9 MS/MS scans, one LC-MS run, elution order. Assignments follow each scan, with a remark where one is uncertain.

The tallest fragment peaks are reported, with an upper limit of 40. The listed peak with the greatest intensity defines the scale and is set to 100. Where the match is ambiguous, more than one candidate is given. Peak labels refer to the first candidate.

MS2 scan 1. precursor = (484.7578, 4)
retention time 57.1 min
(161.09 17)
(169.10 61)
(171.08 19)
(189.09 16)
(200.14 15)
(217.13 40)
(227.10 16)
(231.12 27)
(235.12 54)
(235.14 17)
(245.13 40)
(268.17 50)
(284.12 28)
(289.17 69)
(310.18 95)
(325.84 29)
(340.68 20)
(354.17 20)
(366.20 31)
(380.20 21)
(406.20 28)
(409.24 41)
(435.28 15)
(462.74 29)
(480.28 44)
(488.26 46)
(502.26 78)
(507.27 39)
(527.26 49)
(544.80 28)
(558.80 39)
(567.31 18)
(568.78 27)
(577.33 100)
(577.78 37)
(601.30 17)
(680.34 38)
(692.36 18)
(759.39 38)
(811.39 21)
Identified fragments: 310.18 -> y2 +YK, 409.24 -> y3 +V, 480.28 -> y4 +A, 577.33 -> y5 +P, 289.17 -> y5 2+, 692.36 -> y6 +D, 189.09 -> b2 +ST, 759.39 -> b7, 380.20 -> b7 2+, 502.26 -> b9 2+ +PF, 558.80 -> b10 2+ +L, 680.34 -> b12 2+ +QD, 171.08 -> b2-H2O, 507.27 -> b5-H2O, 161.09 -> a2, 169.10 -> internal PA, 200.14 -> internal AK, 217.13 -> internal PF-CO, 235.12 -> internal HP, 245.13 -> internal PF, 268.17 -> internal PAV, 284.12 -> internal DPA, 601.30 -> internal PFLQD
Suggested sequence: STAKHPHPFLQDPAVYK
Est. probability: 99%
Calculated monoisotopic mass: 1935.0003 Da
Intensity explained: 68%
Source protein: Peptide/opine/nickel uptake family ABC transporter, periplasmic substrate-binding protein (SPO2814, Q5LPN4)
Position in protein: 311-327

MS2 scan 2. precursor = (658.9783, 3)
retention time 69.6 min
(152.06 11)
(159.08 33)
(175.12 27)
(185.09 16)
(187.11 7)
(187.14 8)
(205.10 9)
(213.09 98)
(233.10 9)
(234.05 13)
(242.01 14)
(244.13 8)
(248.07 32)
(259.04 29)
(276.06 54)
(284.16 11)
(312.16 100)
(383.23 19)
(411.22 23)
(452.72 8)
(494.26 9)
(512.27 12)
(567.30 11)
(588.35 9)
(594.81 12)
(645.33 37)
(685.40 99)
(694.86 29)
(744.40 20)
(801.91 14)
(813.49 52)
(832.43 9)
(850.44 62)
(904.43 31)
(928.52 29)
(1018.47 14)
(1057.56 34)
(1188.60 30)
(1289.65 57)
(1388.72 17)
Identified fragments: 175.12 -> y1 +R, 588.35 -> y5, 685.40 -> y6 +P, 813.49 -> y7 +K, 928.52 -> y8 +D, 1057.56 -> y9 +E, 1188.60 -> y10 +M, 594.81 -> y10 2+, 1289.65 -> y11 +T, 645.33 -> y11 2+, 1388.72 -> y12 +V, 694.86 -> y12 2+, 744.40 -> y13 2+ +V, 801.91 -> y14 2+ +D, 850.44 -> y15 2+ +P, 567.30 -> y15 3+, 276.06 -> b2 +DC(cam), 248.07 -> a2, 185.09 -> internal PS, 205.10 -> internal TM-CO, 213.09 -> internal PD, 233.10 -> internal TM, 244.13 -> internal DK, 312.16 -> internal PDV, 411.22 -> internal PDVV, 512.27 -> internal PDVVT
Suggested sequence: DC(cam)PDVVTMEDKPSQVVR
Est. probability: 99%
Calculated monoisotopic mass: 1973.9187 Da
Intensity explained: 81%
Source protein: Phosphate acyltransferase (plsX, Q5LQJ6)
Position in protein: 74-90

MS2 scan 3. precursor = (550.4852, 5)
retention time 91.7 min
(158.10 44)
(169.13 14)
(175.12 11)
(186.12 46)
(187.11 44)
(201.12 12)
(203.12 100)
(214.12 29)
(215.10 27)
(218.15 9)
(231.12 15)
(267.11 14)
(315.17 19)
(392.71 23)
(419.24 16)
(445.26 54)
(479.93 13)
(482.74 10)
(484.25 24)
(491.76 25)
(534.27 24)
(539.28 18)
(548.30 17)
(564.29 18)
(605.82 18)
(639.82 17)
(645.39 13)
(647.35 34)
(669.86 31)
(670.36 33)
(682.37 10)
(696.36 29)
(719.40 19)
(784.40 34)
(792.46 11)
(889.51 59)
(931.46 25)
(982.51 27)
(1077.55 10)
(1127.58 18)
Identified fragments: 218.15 -> y2 +AK, 484.25 -> y4 +HE, 784.40 -> y7 +NSV, 931.46 -> y8 +F, 1127.58 -> y10 +PV, 564.29 -> y10 2+, 231.12 -> b2 +MV, 201.12 -> y2-NH3, 203.12 -> a2, 214.12 -> internal VGG, 315.17 -> internal GGVT
Suggested sequence: MVGGVTPGKGGMEHLGLPVFNSVHEAK
Est. probability: 90%
Calculated monoisotopic mass: 2747.3887 Da
Intensity explained: 30%
Source protein: Succinate--CoA ligase [ADP-forming] subunit alpha (sucD, Q5LXC5)
Position in protein: 35-61

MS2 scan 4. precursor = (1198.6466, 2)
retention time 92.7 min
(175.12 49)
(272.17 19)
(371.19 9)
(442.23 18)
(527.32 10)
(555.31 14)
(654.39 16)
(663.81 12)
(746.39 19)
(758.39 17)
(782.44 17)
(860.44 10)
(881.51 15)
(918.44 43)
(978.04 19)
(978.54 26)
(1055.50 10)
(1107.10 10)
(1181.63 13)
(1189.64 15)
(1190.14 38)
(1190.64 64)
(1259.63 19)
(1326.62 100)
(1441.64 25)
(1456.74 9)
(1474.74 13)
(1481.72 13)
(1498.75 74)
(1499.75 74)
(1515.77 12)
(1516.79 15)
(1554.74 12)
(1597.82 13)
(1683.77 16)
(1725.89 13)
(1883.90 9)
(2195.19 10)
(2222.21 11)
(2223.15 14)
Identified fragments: 175.12 -> y1 +R, 746.39 -> y6, 860.44 -> y7 +N, 1515.77 -> y13, 758.39 -> y13 2+, 978.04 -> y17 2+, 442.23 -> b5, 555.31 -> b6 +L, 654.39 -> b7 +V, 782.44 -> b8 +Q, 881.51 -> b9 +V, 1259.63 -> y10-NH3, 1498.75 -> y13-NH3, 1597.82 -> y14-NH3, 1725.89 -> y15-NH3, 527.32 -> a6, 1189.64 -> p-H2O 2+, 1190.14 -> p-NH3 2+, 371.19 -> internal GAEL, 978.54 -> y17 2+ M+1, 1190.64 -> p-NH3 2+ M+1, 1499.75 -> y13-NH3 M+1, 1516.79 -> y13 M+1
Suggested sequence: LAGAELVQVPAAPYRNPNNFVR
Est. probability: 90%
Calculated monoisotopic mass: 2395.2761 Da
Intensity explained: 63%
Source protein: Pyridoxal-phosphate dependent enzyme (SPO1921, Q5LS49)
Position in protein: 108-129

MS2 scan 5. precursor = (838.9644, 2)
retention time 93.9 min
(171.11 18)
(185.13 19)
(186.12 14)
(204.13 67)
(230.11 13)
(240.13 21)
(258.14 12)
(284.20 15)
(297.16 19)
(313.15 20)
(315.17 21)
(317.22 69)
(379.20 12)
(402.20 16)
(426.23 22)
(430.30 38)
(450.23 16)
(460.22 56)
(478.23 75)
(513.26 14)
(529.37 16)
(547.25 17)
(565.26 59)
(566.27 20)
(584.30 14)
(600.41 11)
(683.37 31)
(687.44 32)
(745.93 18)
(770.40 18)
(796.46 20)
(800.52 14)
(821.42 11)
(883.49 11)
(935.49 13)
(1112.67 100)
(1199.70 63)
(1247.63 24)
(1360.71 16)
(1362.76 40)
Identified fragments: 204.13 -> y2 +GK, 317.22 -> y3 +L, 430.30 -> y4 +I, 529.37 -> y5 +V, 600.41 -> y6 +A, 687.44 -> y7 +S, 800.52 -> y8 +I, 1112.67 -> y11 +PSQ, 1199.70 -> y12 +S, 1362.76 -> y13 +Y, 745.93 -> y14 2+ +K, 315.17 -> b3 +GEK, 478.23 -> b4 +Y, 565.26 -> b5 +S, 1247.63 -> b12, 1360.71 -> b13 +I, 186.12 -> y2-H2O, 297.16 -> b3-H2O, 460.22 -> b4-H2O, 547.25 -> b5-H2O, 566.27 -> b11-NH3 2+, 450.23 -> a4, 171.11 -> internal AV, 240.13 -> internal EK-H2O, 258.14 -> internal EK, 284.20 -> internal AVI, 313.15 -> internal PSQ, 379.20 -> internal KYS, 426.23 -> internal PSQI, 513.26 -> internal PSQIS, 584.30 -> internal PSQISA
Suggested sequence: GEKYSPSQISAVILGK
Est. probability: 99%
Calculated monoisotopic mass: 1675.9145 Da
Intensity explained: 86%
Source protein: Chaperone protein DnaK (dnaK, Q5LWJ6)
Position in protein: 106-121

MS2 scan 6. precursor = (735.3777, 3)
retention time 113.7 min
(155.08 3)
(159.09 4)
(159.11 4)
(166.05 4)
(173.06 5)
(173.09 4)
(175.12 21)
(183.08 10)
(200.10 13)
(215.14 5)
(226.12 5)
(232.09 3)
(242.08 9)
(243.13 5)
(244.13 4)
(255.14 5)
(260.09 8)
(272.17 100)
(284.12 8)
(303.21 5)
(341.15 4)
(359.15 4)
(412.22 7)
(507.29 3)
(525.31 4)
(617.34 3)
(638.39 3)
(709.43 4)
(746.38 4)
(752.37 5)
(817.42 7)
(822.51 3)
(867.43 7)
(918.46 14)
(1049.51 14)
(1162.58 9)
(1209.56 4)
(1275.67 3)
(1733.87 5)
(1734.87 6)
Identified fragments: 175.12 -> y1 +R, 272.17 -> y2 +P, 200.10 -> b2 +AQ, 255.14 -> y2-NH3, 183.08 -> b2-NH3, 226.12 -> internal QP, 244.13 -> internal DK, 284.12 -> internal PAD, 359.15 -> internal KDD, 412.22 -> internal PADK
Suggested sequence: AQPADKILALMQMYKDDPR
Est. probability: 60%

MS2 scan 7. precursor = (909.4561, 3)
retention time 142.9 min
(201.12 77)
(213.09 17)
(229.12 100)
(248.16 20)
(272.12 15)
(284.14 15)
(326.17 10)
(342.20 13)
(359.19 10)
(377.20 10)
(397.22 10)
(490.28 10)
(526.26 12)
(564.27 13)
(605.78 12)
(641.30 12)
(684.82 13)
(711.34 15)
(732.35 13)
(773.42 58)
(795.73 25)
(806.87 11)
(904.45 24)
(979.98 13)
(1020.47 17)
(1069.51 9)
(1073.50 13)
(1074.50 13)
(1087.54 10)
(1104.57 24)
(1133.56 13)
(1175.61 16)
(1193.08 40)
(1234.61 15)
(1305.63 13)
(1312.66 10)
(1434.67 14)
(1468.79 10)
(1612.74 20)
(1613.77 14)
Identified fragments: 248.16 -> y2 +TK, 377.20 -> y3 +E, 490.28 -> y4 +L, 773.42 -> y6 +PW, 904.45 -> y7 +M, 1104.57 -> y9 +SI, 1175.61 -> y10 +A, 1312.66 -> y11 +H, 979.98 -> y16 2+, 1193.08 -> y20 2+, 229.12 -> b2 +DL, 342.20 -> b3 +I, 359.19 -> y3-H2O, 1087.54 -> y9-NH3, 201.12 -> a2, 213.09 -> internal PD, 284.14 -> internal PW, 326.17 -> internal IPD, 397.22 -> internal PWL, 526.26 -> internal PWLE, 711.34 -> internal PDLTHF
Suggested sequence: DLIPDLTHFYAQHASIMPWLETK
Est. probability: 99%
Calculated monoisotopic mass: 2725.3574 Da
Intensity explained: 66%
Source protein: Succinate dehydrogenase iron-sulfur subunit (sdhB, Q5LXE7)
Position in protein: 124-146
Probably mixed in: DGVLEATLDAMEALGASR (2+), giving 272.12 -> b3, 1020.47 -> y10, 1133.56 -> y11, 1305.63 -> y13

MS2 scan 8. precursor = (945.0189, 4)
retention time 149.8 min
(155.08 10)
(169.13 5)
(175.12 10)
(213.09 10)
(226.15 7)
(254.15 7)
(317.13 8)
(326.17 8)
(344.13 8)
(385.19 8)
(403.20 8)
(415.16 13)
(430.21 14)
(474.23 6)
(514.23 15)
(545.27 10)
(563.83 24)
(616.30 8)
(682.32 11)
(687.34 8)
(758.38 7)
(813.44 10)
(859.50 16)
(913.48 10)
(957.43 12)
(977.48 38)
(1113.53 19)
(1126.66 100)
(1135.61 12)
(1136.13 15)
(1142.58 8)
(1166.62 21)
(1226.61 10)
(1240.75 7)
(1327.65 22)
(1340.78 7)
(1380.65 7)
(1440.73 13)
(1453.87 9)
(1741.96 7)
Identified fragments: 175.12 -> y1 +R, 859.50 -> y8, 1126.66 -> y11 +PGL, 563.83 -> y11 2+, 1340.78 -> y13 +TL, 1453.87 -> y14 +L, 317.13 -> b3 +QMG, 430.21 -> b4 +I, 913.48 -> b9, 1166.62 -> b12 +PGV, 155.08 -> internal PG, 254.15 -> internal PGV, 403.20 -> internal PSFA, 545.27 -> internal PSFAAA
Suggested sequence: QMGIPVSVTPGVPSFAAAAAALGTELTLPGLGQSVVLTR
Est. probability: 60%

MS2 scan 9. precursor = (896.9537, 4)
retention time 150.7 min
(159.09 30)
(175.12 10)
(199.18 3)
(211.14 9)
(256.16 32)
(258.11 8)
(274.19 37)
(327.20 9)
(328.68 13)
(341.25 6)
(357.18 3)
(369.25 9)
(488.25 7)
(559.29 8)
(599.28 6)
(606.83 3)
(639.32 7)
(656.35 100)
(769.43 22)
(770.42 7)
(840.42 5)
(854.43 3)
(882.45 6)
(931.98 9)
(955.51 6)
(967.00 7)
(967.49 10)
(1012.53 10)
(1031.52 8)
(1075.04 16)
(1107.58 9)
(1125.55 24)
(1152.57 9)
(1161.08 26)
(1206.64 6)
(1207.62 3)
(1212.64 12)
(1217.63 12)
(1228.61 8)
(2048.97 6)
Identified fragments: 175.12 -> y1 +R, 488.25 -> y4 +NAQ, 559.29 -> y5 +A, 656.35 -> y6 +P, 328.68 -> y6 2+, 769.43 -> y7 +L, 955.51 -> y8 +W, 1012.53 -> y9 +G, 1228.61 -> y11 +TD, 599.28 -> b6, 840.42 -> b8 +LQ, 639.32 -> y6-NH3, 854.43 -> b17-NH3 2+, 211.14 -> internal LP, 256.16 -> internal AAI, 258.11 -> internal QE, 357.18 -> internal QEV, 159.09 -> imm(W)
Suggested sequence: GGQQEVLQAAIDKGDITIVGEAYTDGWLPANAQR
Est. probability: 90%
Calculated monoisotopic mass: 3583.7907 Da
Intensity explained: 55%
Source protein: D-xylose-binding periplasmic protein (xylF, Q5LV41)
Position in protein: 164-197

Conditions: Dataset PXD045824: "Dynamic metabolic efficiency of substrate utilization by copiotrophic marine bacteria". Organisms in this study: Alteromonas macleodii and Ruegeria pomeroyi DSS-3. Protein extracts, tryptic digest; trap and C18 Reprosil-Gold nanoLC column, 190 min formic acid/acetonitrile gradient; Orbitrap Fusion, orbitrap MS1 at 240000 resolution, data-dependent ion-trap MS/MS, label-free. Peptides were generated by digestion with trypsin. The mass spectrometer used for acquisition was Orbitrap Fusion.